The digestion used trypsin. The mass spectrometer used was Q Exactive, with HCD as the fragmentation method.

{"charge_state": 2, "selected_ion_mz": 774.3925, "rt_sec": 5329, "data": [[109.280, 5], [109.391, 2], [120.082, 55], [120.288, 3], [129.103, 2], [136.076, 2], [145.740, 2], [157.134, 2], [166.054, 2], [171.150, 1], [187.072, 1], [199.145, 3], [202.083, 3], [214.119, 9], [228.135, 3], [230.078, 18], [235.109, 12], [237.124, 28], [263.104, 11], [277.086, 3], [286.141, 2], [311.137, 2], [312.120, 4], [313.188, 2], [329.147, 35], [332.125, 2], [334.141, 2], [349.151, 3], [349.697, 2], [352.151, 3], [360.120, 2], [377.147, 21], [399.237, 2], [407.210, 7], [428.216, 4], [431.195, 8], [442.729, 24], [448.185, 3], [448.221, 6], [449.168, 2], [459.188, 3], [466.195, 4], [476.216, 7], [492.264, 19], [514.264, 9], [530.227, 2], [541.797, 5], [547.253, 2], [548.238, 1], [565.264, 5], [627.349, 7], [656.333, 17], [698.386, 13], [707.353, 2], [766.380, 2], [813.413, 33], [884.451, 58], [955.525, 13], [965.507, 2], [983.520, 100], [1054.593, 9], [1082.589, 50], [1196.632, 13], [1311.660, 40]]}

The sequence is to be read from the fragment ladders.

The 2+ precursor at m/z 774.3925 corresponds to a neutral mass of 1546.770 Da.

y-ion series, C-terminus onward, starting at 19.018 (water plus a proton):
y2 237.124: +218.106 = a gap, perhaps A + F
y3 352.151: +115.027 = D
y4 466.195: +114.044 = N
y5 565.264: +99.069 = V
Last y -> MH+ (whole peptide): 982.51 = a gap that this step does not resolve

b series | from N-terminus | start H+ (1.007):
b ion 399.237: +398.230 = a gap that this step does not resolve
b ion 514.264: +115.027 = D
b ion 627.349: +113.085 = L/I
b ion 698.386: +71.037 = A
b ion 813.413: +115.027 = D
b ion 884.451: +71.038 = A
b ion 983.520: +99.069 = V
b ion 1082.589: +99.069 = V
b ion 1196.632: +114.043 = N
b ion 1311.660: +115.028 = D
Whole peptide (MH+, less water) minus the last b ion: 218.11 = a gap, perhaps A + F

So far the sequence reads <398.230>DLADAVVND<218.106>, with masses in place of the unread parts. I and L are not distinguished.

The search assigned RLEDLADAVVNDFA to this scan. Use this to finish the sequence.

398.230: RLE, 398.228 by calculation
218.106: FA, 218.106 by calculation
Peptide mass: 1546.763 Da (calculated).

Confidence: very strong, 99%
Peaks accounted for: 120.08 is Imm-F, 171.15 is int VV-CO, 187.07 is int AD, 199.15 is int VV, 202.08 is int ND-CO, 214.12 is int VN, 230.08 is int ND, 235.11 is int DF-CO, 237.12 is y2, 263.10 is int DF, 286.14 is int DAV, 313.19 is int VVN, 329.15 is int VND, 334.14 is y3-H2O, 352.15 is y3, 377.15 is int NDF, 399.24 is b3, 407.21 is b7++, 428.22 is int VVND, 442.73 is b8++, 448.19 is y4-H2O, 449.17 is y4-NH3, 466.20 is y4, 476.22 is int VNDF, 492.26 is b9++, 514.26 is b4, 541.80 is b10++, 547.25 is y5-H2O, 548.24 is y5-NH3, 565.26 is y5, 627.35 is b5, 656.33 is b12++, 698.39 is b6, 813.41 is b7, 884.45 is b8, 955.53 is a9, 965.51 is b9-H2O, 983.52 is b9, 1054.59 is a10, 1082.59 is b10, 1196.63 is b11, 1311.66 is b12